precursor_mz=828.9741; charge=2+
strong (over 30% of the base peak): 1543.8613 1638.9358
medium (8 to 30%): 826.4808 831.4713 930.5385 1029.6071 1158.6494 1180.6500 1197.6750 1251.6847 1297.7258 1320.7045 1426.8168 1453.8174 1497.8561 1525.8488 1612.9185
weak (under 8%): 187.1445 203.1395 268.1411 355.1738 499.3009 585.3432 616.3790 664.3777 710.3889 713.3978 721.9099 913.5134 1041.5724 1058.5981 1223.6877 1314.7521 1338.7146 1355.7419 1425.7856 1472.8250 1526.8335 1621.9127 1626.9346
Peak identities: 203.1395 (y2 +AL), 616.3790 (y6), 831.4713 (y8 +SQ), 930.5385 (y9 +V), 1029.6071 (y10 +V), 1158.6494 (y11 +E), 1314.7521 (y12 +R), 721.9099 (y13(2+) +Q), 1543.8613 (y14 +T), 499.3009 (b4), 826.4808 (b7 +EVV), 913.5134 (b8 +S), 1041.5724 (b9 +Q), 1197.6750 (b10 +R), 1355.7419 (b12 +AS), 1525.8488 (b14 +VA), 1297.7258 (y12-NH3), 1425.7856 (y13-NH3), 713.3978 (y13-NH3(2+)), 1526.8335 (y14-NH3), 710.3889 (b6-NH3), 1180.6500 (b10-NH3), 1251.6847 (b11-NH3), 1338.7146 (b12-NH3), 187.1445 (a2), 1497.8561 (a14)
Putative IDs:
1) ITQREVVSQRASVAL (high)
Monoisotopic mass: 1655.9319 Da
Mass error: +1.1 ppm
Protein match: Mitochondrial prohibitin complex protein 1 (phb-1, Q9BKU4)
Cleavage: one end was not made by the enzyme
Order not shown by the fragments: A11-S12

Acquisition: The specimen is from Caenorhabditis elegans. The sample: strain: syp-4::ha(ie29); gfp::cosa-1(meIs8); genotype: HA-tagged SYP-4, GFP-tagged COSA-1; material: meiotic nuclei from germline; time: young adult (48 hours after L1); medium: peptone-enriched nematode growth medium with E. coli OP50; treatment: bait: anti-HA antibody (SYP-4::HA); extract: anti-HA immunoprecipitation, in-gel digestion. Protease for the digest: chymotrypsin.